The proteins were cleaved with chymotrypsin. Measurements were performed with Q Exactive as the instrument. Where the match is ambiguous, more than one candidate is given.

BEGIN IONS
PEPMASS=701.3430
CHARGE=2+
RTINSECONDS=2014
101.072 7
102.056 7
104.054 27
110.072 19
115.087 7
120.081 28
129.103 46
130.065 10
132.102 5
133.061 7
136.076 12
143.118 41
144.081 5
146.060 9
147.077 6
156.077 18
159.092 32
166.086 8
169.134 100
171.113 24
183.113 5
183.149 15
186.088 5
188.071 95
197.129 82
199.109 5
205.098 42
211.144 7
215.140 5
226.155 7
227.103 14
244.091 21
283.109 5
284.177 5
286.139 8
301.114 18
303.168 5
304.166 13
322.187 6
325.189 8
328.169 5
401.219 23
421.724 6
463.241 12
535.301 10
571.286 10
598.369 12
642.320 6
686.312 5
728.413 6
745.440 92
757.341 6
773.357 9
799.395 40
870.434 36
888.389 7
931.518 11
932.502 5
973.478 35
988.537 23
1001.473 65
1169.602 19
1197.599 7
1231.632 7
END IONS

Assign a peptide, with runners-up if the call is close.
- LN(deam)GREIDAMPVW - 0.85
- something else - 0.15

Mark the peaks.
102.06 (Imm-E), 104.05 (Imm-M), 159.09 (Imm-W), 205.10 (y1), 286.14 (b3), 304.17 (y2), 328.17 (int. MPV), 401.22 (y3), 571.29 (b5), 799.40 (b7), 870.43 (b8), 973.48 (a9), 1001.47 (b9), 1169.60 (a11), 1197.60 (b11)